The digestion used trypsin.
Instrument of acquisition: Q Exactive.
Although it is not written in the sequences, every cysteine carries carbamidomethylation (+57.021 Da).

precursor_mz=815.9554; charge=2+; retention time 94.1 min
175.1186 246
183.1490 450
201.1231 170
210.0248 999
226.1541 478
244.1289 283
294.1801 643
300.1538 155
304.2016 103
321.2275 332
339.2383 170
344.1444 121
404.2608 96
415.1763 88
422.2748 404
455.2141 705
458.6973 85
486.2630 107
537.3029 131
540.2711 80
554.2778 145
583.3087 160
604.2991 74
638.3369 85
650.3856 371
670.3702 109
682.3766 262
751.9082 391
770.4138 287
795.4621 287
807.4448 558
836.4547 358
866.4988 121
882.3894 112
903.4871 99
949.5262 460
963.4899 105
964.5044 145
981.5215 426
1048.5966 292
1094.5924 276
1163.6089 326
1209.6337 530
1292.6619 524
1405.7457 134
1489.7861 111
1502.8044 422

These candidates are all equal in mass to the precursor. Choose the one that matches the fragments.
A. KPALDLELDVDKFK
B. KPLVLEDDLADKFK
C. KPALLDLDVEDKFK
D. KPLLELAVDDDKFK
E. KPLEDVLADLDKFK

Best fit: E

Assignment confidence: 99%
Annotated peaks:
ion	m/z
y2	294.1801
y3	422.2748
y4	537.3029
y5	650.3856
y7	836.4547
y8	949.5262
y9	1048.5966
y10	1163.6089
y11	1292.6619
y12	1405.7457
y13	1502.8044
y13++	751.9082
b2	226.1541
b3	339.2383
b5	583.3087
b6	682.3766
b7	795.4621
b8	866.4988
b9	981.5215
b10	1094.5924
b11	1209.6337
y11-NH3++	638.3369
b3-H2O	321.2275
b9-NH3	964.5044
p-NH3++	807.4448
int. DK	244.1289
int. LAD	300.1538
int. EDV	344.1444
int. PLED	455.2141
int. PLEDV	554.2778